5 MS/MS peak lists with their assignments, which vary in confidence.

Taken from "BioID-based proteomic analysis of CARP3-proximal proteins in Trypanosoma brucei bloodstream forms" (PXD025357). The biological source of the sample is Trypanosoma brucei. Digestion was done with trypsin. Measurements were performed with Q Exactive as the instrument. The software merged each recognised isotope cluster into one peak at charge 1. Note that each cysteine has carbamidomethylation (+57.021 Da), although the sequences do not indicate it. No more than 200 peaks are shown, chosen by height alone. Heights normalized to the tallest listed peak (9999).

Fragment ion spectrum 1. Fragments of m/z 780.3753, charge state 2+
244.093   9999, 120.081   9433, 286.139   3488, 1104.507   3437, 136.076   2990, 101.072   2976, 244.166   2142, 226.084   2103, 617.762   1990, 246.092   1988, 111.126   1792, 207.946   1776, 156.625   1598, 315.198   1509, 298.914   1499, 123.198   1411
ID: ENLVGDMVSFFSSK [0.60]
Ion assignments:
244.093 → b_2
120.081 → imm. F
1104.507 → y_10
226.084 → b_2-H2O

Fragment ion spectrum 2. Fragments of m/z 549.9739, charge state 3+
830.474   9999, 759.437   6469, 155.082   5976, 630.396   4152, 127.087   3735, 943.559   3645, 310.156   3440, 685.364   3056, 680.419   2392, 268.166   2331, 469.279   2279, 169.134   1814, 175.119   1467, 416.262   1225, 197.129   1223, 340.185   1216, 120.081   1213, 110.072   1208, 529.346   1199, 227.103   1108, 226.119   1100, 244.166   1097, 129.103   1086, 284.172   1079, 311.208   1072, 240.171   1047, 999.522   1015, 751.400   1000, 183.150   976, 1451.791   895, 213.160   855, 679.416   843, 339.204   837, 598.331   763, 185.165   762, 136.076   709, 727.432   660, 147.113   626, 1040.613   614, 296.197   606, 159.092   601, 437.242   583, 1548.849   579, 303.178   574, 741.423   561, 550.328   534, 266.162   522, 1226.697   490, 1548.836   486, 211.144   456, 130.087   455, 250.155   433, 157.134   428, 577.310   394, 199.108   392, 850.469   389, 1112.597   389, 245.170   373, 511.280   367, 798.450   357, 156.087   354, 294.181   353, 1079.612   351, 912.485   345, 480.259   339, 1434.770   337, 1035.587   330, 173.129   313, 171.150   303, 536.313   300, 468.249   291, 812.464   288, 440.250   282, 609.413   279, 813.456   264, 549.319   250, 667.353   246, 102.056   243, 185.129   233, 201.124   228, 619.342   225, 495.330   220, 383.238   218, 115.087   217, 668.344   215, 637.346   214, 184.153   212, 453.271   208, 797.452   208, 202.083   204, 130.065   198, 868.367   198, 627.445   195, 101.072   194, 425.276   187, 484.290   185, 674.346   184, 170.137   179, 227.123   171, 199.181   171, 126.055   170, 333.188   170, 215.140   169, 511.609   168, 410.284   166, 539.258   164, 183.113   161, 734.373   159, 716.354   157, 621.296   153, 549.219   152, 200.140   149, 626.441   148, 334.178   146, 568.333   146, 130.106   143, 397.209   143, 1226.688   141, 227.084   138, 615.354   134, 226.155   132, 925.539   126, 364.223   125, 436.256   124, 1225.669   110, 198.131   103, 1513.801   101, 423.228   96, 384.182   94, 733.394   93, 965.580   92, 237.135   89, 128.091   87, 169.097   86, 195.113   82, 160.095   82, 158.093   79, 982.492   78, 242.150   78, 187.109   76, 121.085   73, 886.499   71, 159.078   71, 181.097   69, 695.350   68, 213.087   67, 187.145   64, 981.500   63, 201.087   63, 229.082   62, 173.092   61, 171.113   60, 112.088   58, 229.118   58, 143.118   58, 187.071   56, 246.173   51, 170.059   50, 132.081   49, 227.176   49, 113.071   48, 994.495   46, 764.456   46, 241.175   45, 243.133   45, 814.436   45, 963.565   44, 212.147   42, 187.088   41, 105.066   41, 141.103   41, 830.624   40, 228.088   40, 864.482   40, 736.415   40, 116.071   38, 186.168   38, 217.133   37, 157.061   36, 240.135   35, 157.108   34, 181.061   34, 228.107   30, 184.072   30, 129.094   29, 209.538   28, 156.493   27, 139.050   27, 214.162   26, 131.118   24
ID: VPPELLSNISNTVHK [0.99]
Mods: none
Formula: C73H122N20O23
Error: +0.4 ppm
Ion assignments:
685.364 → y_6
169.134 → a_2
197.129 → b_2
110.072 → imm. H
129.103 → y_1-H2O
284.172 → y_2
999.522 → y_9
751.400 → b_14++
1451.791 → y_13
598.331 → y_5
147.113 → y_1
266.162 → y_2-H2O
1548.836 → y_14
130.087 → y_1-NH3
850.469 → b_8
1112.597 → y_10
798.450 → y_7
294.181 → b_3
912.485 → y_8
1434.770 → y_13-NH3
536.313 → b_5
667.353 → y_6-H2O
102.056 → imm. E
383.238 → y_3
668.344 → y_6-NH3
484.290 → y_4
170.137 → a_2 13C
334.178 → y_6-H2O++
130.106 → y_1-H2O 13C
1225.669 → y_11
198.131 → b_2 13C
423.228 → b_4
982.492 → y_9-NH3
981.500 → y_9-H2O
963.565 → b_9
736.415 → b_7

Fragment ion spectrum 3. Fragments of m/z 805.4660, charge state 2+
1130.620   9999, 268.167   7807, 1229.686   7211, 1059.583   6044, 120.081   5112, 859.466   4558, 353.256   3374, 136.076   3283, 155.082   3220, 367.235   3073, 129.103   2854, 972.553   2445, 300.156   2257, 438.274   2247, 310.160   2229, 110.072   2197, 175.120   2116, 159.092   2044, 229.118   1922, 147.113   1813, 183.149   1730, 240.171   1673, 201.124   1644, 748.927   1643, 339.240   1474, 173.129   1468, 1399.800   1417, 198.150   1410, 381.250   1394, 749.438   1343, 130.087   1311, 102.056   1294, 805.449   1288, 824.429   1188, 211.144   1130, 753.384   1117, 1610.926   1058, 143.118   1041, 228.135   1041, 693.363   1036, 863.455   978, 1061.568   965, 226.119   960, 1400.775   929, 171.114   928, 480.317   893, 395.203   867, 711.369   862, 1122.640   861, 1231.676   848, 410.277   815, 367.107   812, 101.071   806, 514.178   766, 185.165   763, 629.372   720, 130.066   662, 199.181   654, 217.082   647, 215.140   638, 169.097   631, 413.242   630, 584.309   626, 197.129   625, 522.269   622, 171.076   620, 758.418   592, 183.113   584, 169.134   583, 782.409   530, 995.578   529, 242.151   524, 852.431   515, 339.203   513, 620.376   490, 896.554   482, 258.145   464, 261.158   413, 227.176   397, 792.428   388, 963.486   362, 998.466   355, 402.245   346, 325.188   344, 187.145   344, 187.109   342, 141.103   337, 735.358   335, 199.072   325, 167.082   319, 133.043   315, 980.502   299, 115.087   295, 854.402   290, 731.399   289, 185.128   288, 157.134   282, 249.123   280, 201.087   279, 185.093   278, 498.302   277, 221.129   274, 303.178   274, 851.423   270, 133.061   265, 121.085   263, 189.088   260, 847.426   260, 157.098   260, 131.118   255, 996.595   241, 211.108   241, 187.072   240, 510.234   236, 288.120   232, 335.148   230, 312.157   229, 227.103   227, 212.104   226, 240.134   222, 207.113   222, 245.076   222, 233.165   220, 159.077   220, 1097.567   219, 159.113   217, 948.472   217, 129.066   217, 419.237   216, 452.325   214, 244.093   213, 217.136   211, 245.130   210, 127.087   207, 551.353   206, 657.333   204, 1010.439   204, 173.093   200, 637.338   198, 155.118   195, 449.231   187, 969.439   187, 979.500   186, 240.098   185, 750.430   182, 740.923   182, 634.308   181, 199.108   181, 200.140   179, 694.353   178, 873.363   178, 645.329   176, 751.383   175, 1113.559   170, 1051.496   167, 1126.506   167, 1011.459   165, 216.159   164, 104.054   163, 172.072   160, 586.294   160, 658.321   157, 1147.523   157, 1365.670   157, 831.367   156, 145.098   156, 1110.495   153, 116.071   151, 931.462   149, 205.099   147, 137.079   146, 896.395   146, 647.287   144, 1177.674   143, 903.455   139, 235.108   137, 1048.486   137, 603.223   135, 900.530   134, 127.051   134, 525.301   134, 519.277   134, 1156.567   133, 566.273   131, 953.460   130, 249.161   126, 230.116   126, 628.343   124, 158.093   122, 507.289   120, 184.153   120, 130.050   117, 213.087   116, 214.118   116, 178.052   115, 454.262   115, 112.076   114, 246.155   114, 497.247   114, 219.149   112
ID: IPGIVASITENIVQR [0.99]
Mods: none
Formula: C71H124N20O22
Error: -1.5 ppm
Ion assignments:
1130.620 → y_10
268.167 → b_3
1229.686 → y_11
1059.583 → y_9
859.466 → y_7
353.256 → a_4
367.235 → PGIV internal
972.553 → y_8
438.274 → PGIVA internal
175.120 → y_1
183.149 → a_2
240.171 → a_3
748.927 → y_14++
1399.800 → y_13
381.250 → b_4
102.056 → imm. E
211.144 → b_2
480.317 → b_5
101.071 → imm. Q
629.372 → y_5
758.418 → y_6
620.376 → b_7-H2O
258.145 → VAS internal
402.245 → y_3
498.302 → y_4-NH3
303.178 → y_2
240.134 → VAS-H2O internal
452.325 → a_5
551.353 → b_6
525.301 → PGIVAS internal
158.093 → y_1-NH3
184.153 → a_2 13C

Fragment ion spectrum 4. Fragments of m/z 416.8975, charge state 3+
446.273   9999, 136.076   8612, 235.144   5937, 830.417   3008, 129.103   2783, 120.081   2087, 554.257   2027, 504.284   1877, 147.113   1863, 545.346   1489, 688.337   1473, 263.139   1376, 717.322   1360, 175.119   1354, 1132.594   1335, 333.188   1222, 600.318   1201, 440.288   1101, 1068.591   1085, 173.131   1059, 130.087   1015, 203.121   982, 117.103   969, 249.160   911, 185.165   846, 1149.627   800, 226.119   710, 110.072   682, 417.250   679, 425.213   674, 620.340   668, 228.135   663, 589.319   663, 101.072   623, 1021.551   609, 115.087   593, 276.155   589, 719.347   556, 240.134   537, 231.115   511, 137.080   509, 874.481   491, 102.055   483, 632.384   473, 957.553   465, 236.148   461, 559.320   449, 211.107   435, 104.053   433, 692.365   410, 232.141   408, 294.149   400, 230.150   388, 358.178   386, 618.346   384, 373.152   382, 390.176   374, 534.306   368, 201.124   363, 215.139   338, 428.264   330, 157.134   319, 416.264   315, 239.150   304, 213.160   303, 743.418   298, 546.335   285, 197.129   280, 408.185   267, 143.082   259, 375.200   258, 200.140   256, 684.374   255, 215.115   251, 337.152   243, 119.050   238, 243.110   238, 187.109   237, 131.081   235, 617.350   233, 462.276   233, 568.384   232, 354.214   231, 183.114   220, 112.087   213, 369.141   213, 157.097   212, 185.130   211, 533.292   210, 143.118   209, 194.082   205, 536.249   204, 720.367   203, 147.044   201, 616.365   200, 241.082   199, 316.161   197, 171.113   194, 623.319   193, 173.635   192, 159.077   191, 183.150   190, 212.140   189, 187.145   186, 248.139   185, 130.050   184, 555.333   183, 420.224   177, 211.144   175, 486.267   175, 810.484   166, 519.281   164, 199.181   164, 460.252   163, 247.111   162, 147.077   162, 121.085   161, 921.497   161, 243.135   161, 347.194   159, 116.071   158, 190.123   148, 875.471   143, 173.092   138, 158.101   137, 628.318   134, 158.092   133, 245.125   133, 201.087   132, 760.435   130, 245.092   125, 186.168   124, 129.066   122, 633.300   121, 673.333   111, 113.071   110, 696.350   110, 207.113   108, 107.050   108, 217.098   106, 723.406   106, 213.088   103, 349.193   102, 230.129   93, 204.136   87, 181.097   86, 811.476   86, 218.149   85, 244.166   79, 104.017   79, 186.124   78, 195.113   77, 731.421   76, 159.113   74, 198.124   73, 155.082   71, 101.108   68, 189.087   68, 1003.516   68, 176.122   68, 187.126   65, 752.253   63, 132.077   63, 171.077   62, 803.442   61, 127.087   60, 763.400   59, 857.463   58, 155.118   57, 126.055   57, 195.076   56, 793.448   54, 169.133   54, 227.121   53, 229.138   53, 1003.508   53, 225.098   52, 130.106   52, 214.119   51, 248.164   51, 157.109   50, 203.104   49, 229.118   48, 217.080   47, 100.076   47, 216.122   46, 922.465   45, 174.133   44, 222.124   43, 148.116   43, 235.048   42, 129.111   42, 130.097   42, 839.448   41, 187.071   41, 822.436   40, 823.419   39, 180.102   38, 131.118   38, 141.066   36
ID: VQFNQKPLM(+15.99)K [0.99]
Mods: oxidation on M9
Formula: C56H93N15O15S
Error: +0.8 ppm
Ion assignments:
129.103 → y_1-H2O
120.081 → imm. F
504.284 → y_4
147.113 → y_1
1132.594 → y_9-NH3
440.288 → y_4-CH4SO
130.087 → y_1-NH3
228.135 → b_2
101.072 → imm. Q
1021.551 → y_8
874.481 → y_7
632.384 → y_5
957.553 → y_8-CH4SO
211.107 → b_2-NH3
104.053 → imm. M
294.149 → y_2
230.150 → y_2-CH4SO
358.178 → b_3-NH3
743.418 → y_6-NH3
375.200 → b_3
200.140 → a_2
568.384 → y_5-CH4SO
810.484 → y_7-CH4SO
121.085 → imm. F 13C
760.435 → y_6
101.108 → imm. K
857.463 → y_7-NH3
229.138 → b_2 13C
148.116 → y_1 13C

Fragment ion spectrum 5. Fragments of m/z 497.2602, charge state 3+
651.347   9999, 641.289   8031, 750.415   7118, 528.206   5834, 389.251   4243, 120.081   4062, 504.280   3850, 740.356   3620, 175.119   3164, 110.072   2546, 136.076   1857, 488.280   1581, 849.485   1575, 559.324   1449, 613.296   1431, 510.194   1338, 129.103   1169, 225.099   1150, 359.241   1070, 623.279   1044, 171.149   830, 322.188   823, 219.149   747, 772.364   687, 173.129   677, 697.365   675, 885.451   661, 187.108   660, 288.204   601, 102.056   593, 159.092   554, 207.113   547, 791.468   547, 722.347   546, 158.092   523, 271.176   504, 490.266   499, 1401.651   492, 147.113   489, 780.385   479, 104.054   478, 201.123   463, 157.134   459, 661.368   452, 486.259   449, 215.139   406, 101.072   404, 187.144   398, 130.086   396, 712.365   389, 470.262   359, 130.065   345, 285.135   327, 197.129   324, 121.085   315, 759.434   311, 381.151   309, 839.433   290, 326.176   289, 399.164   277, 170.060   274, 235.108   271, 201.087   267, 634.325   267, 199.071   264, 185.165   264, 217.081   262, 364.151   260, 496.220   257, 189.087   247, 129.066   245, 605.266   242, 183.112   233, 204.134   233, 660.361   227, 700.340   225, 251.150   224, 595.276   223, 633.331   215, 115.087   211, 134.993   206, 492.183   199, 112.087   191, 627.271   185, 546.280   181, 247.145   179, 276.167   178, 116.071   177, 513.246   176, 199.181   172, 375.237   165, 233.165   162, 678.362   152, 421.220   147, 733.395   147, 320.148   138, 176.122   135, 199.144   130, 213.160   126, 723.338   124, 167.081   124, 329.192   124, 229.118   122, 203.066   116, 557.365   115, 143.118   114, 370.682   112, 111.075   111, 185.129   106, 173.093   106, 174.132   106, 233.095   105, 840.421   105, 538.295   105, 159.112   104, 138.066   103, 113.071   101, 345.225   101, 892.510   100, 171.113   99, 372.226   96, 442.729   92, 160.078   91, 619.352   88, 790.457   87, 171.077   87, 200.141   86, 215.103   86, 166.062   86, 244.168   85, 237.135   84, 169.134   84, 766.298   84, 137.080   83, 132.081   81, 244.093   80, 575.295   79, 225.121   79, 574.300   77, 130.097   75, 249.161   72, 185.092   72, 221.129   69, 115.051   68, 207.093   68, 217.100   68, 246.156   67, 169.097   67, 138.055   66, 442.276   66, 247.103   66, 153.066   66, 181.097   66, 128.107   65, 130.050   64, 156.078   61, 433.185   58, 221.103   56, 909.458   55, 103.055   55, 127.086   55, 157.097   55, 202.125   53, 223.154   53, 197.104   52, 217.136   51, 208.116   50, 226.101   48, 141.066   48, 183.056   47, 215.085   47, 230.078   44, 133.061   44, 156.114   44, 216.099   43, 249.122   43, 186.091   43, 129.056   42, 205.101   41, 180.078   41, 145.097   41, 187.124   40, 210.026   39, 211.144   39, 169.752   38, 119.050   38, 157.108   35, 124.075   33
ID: HSSSEIVVFDTLR [0.99]
Mods: none
Formula: C65H104N18O22
Error: +1.0 ppm
Ion assignments:
651.347 → y_5
641.289 → b_6
750.415 → y_6
528.206 → b_5
389.251 → y_3
120.081 → imm. F
504.280 → y_4
740.356 → b_7
175.119 → y_1
110.072 → imm. H
849.485 → y_7
613.296 → a_6
510.194 → b_5-H2O
225.099 → b_2
623.279 → b_6-H2O
171.149 → VV-CO internal
219.149 → VF-CO internal
288.204 → y_2
102.056 → imm. E
722.347 → b_7-H2O
158.092 → y_1-NH3
271.176 → y_2-NH3
215.139 → TL internal
187.144 → TL-CO internal
712.365 → a_7
197.129 → TL-H2O internal
121.085 → imm. F 13C
381.151 → b_4-H2O
839.433 → b_8
326.176 → y_5++
399.164 → b_4
634.325 → y_5-NH3
199.071 → SE-H2O internal
185.165 → IV-CO internal
217.081 → SE internal
364.151 → FDT internal
189.087 → SE-CO internal
112.087 → imm. R-NH3
247.145 → VF internal
733.395 → y_6-NH3
176.122 → y_1 13C
199.144 → VV internal
213.160 → IV internal
370.682 → b_7++
111.075 → imm. H 13C
372.226 → y_3-NH3
197.104 → a_2
226.101 → b_2 13C
157.108 → y_1-H2O